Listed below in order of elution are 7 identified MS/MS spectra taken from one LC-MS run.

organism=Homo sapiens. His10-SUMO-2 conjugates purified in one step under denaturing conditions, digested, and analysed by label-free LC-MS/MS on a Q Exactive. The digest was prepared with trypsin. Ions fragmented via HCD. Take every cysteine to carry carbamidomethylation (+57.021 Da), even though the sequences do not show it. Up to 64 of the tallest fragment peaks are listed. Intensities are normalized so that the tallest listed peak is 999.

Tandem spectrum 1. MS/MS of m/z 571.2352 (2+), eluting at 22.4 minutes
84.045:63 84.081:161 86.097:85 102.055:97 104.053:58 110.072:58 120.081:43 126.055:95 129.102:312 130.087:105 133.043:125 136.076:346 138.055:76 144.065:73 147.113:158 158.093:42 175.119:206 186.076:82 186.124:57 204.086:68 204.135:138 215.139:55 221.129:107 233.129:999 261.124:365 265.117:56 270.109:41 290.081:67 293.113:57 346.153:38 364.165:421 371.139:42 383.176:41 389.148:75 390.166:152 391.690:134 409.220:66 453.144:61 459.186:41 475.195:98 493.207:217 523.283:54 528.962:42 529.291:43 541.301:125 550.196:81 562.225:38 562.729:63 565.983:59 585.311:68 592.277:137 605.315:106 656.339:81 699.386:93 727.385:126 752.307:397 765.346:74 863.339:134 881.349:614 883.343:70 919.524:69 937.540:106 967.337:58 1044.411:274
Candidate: PYECVECGK (firm, 99%)
Modified residues: only the fixed ones
Elemental formula: C47H72N12O17S2
Cleavages seen: 8 of 8
Labelled peaks: 84.045 [immonium E-H2O], 84.081 [immonium K-NH3], 102.055 [immonium E], 129.102 [y(1)-H2O], 130.087 [y(1)-NH3], 133.043 [immonium C(cam)], 136.076 [immonium Y], 147.113 [y(1)], 186.124 [y(2)-H2O], 204.135 [y(2)], 233.129 [a(2)], 261.124 [b(2)], 265.117 [internal-YE-CO], 290.081 [internal-EC], 293.113 [internal-YE], 346.153 [y(3)-H2O], 364.165 [y(3)], 371.139 [internal-ECV-H2O], 389.148 [internal-ECV], 390.166 [b(3)], 453.144 [internal-YEC], 475.195 [y(4)-H2O], 493.207 [y(4)], 550.196 [b(4)], 562.225 [precursor-H2O++], 562.729 [precursor-NH3++], 592.277 [y(5)], 752.307 [y(6)], 863.339 [y(7)-H2O], 881.349 [y(7)], 1044.411 [y(8)]

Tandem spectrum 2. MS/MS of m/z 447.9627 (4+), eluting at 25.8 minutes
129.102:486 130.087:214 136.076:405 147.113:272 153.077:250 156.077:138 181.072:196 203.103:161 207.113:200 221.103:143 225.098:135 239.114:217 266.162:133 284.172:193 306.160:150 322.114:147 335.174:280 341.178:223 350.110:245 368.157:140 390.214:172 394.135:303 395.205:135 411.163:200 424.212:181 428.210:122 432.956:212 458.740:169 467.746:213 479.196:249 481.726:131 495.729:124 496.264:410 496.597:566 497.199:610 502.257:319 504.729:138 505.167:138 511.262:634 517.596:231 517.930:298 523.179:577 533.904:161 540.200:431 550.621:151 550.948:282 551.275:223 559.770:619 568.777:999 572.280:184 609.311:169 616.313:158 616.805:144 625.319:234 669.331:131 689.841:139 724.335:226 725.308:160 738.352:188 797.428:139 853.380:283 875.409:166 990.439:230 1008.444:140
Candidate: [+43.0058]-HTEELDSHLRDEHK (firm, 99%)
Modified residues: carbamylation on the N-terminus
Elemental formula: C73H113N25O28
Cleavages seen: 10 of 13
Labelled peaks: 129.102 [y(1)-H2O], 130.087 [y(1)-NH3], 147.113 [y(1)], 153.077 [a(1)], 181.072 [b(1)], 207.113 [y(3)++], 266.162 [y(2)-H2O], 284.172 [y(2)], 341.178 [y(8)+++], 390.214 [y(6)-H2O++], 395.205 [y(3)-H2O], 411.163 [b(3)], 458.740 [y(7)-H2O++], 467.746 [y(7)++], 502.257 [y(8)-H2O++], 511.262 [y(8)++], 540.200 [b(4)], 559.770 [y(9)-H2O++], 568.777 [y(9)++], 616.313 [y(10)-H2O++], 616.805 [y(10)-NH3++], 625.319 [y(10)++], 689.841 [y(11)++], 797.428 [y(6)]

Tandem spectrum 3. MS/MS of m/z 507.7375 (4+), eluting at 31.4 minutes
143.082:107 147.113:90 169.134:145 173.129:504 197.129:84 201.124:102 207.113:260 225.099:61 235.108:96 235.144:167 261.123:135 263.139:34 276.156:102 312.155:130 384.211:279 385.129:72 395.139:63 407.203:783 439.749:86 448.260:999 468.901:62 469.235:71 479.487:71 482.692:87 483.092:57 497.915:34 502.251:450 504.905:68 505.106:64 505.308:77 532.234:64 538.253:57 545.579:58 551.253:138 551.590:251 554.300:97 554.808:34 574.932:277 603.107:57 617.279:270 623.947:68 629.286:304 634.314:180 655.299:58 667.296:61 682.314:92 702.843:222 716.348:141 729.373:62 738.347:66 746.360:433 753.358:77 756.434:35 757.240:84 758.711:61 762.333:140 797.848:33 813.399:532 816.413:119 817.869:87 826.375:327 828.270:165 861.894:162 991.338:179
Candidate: [+43.0058]-VYACSHCPDSRRTFTK (firm, 99%)
Modified residues: carbamylation on the N-terminus
Elemental formula: C84H130N28O27S2
Cleavages seen: 9 of 15
Labelled peaks: 143.082 [b(1)], 147.113 [y(1)], 385.129 [internal-CSH], 395.139 [internal-YAC], 439.749 [y(7)-NH3++], 448.260 [y(7)++], 468.901 [y(11)+++], 469.235 [y(11)+++ 13C], 497.915 [y(12)+++], 551.253 [y(13)+++], 551.590 [y(13)+++ 13C], 554.300 [y(9)++], 574.932 [y(14)+++], 629.286 [y(15)+++], 634.314 [y(10)++], 702.843 [y(11)++], 746.360 [y(12)++], 817.869 [y(13)-NH3++], 826.375 [y(13)++], 861.894 [y(14)++]

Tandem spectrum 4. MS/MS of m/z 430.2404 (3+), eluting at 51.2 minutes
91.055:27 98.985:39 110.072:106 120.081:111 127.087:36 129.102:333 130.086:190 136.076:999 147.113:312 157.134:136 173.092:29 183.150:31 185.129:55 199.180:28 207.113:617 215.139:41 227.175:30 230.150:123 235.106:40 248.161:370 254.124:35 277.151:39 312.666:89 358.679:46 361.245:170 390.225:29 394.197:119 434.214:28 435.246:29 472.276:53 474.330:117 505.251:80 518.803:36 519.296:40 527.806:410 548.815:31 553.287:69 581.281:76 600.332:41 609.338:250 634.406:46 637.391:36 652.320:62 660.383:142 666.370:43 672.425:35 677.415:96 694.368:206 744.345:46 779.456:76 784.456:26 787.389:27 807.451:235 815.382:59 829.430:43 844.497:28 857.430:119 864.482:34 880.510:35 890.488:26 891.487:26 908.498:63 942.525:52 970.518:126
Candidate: AYNRFYLLTK (firm, 99%)
Modified residues: none
Elemental formula: C62H93N15O15
Cleavages seen: 8 of 9
Labelled peaks: 120.081 [immonium F], 129.102 [y(1)-H2O], 130.086 [y(1)-NH3], 136.076 [immonium Y], 147.113 [y(1)], 199.180 [internal-LL-CO], 207.113 [a(2)], 215.139 [internal-LT], 227.175 [internal-LL], 230.150 [y(2)-H2O], 235.106 [b(2)], 248.161 [y(2)], 361.245 [y(3)], 434.214 [internal-YNR], 474.330 [y(4)], 505.251 [b(4)], 518.803 [y(8)-H2O++], 519.296 [y(8)-NH3++], 527.806 [y(8)++], 581.281 [internal-YNRF], 600.332 [y(9)-H2O++], 609.338 [y(9)++], 637.391 [y(5)], 652.320 [b(5)], 784.456 [y(6)], 787.389 [a(6)], 815.382 [b(6)]

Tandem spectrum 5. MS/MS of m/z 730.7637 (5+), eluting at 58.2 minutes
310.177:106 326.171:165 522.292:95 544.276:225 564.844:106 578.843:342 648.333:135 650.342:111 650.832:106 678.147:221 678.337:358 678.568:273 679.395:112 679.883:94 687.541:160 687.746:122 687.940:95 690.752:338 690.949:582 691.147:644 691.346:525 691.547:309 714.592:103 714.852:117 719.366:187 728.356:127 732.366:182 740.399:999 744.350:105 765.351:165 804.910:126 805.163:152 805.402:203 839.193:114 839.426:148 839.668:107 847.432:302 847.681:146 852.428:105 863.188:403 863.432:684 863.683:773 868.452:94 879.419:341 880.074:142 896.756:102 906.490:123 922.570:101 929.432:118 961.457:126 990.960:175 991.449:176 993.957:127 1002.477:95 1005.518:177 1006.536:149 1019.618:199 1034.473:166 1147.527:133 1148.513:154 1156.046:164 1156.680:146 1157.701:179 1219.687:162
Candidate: AEPHVLGRVFIHPESPSTGHYWM[+15.9949]HQPVSFYK (good, 90%)
Modified residues: oxidation on M23
Elemental formula: C170H241N45O44S
Cleavages seen: 9 of 30
Labelled peaks: 310.177 [y(2)], 544.276 [y(4)], 740.399 [y(6)], 765.351 [y(19)+++], 868.452 [y(7)], 990.960 [y(16)++], 1002.477 [y(17)-CH4SO++], 1005.518 [y(8)], 1034.473 [y(17)++], 1147.527 [y(19)++], 1219.687 [b(11)]

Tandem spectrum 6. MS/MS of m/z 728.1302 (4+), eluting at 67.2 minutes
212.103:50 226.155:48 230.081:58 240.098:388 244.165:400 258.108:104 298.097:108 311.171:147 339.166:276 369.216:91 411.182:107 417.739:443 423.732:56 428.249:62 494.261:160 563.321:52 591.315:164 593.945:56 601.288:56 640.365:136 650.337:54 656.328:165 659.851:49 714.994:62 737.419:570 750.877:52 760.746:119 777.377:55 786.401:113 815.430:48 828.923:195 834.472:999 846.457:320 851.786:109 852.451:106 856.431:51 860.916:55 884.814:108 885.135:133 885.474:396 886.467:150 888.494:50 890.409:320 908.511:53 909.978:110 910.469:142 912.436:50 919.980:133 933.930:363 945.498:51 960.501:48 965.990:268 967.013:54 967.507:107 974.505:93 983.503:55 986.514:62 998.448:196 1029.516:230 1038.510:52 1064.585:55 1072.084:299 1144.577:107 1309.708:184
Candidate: EQVLCHPLLEDRLALCQPPGPELPK (good, 90%)
Modified residues: only the fixed ones
Elemental formula: C128H209N35O38S2
Cleavages seen: 11 of 24
Labelled peaks: 226.155 [y(2)-H2O], 240.098 [b(2)-H2O], 244.165 [y(2)], 258.108 [b(2)], 298.097 [internal-CH], 339.166 [b(3)-H2O], 369.216 [y(7)++], 411.182 [internal-LCH], 417.739 [y(8)++], 494.261 [internal-PGPEL], 591.315 [internal-PPGPEL], 640.365 [y(6)], 737.419 [y(7)], 760.746 [y(20)+++], 828.923 [b(14)-H2O++], 834.472 [y(8)], 851.786 [y(22)+++], 884.814 [y(23)+++], 885.474 [b(15)-H2O++], 910.469 [y(16)++], 945.498 [y(9)-NH3], 965.990 [b(16)-NH3++], 967.013 [y(17)++], 967.507 [y(17)++ 13C], 974.505 [b(16)++], 1029.516 [b(17)-H2O++], 1038.510 [b(17)++], 1072.084 [y(19)++]

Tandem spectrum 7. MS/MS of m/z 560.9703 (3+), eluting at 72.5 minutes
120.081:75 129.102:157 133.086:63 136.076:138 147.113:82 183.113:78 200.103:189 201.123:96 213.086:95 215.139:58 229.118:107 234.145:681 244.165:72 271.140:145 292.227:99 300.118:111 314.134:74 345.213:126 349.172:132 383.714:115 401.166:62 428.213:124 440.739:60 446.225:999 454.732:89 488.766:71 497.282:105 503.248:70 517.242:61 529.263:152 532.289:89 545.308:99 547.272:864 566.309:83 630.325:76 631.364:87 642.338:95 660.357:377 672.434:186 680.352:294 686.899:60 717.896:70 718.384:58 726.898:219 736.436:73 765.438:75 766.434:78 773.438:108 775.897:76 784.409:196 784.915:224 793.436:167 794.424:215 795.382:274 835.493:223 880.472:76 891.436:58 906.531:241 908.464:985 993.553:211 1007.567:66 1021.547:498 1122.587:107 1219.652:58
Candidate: IDFRVYNLLTPDSK (firm, 99%)
Modified residues: none
Elemental formula: C77H121N19O23
Cleavages seen: 11 of 13
Labelled peaks: 120.081 [immonium F], 129.102 [y(1)-H2O], 136.076 [immonium Y], 147.113 [y(1)], 201.123 [a(2)], 213.086 [internal-PD], 215.139 [internal-LT], 229.118 [b(2)], 234.145 [y(2)], 300.118 [internal-PDS], 314.134 [internal-TPD], 349.172 [y(3)], 401.166 [internal-TPDS], 428.213 [y(4)-H2O], 446.225 [y(4)], 454.732 [b(7)++], 529.263 [y(5)-H2O], 532.289 [b(4)], 547.272 [y(5)], 566.309 [y(10)-H2O++], 660.357 [y(6)], 717.896 [y(12)-H2O++], 718.384 [y(12)-NH3++], 726.898 [y(12)++], 773.438 [y(7)], 775.897 [y(13)-NH3++], 784.409 [y(13)++], 784.915 [y(13)++ 13C], 794.424 [b(6)], 880.472 [a(7)], 891.436 [b(7)-NH3], 908.464 [b(7)], 993.553 [a(8)], 1021.547 [b(8)]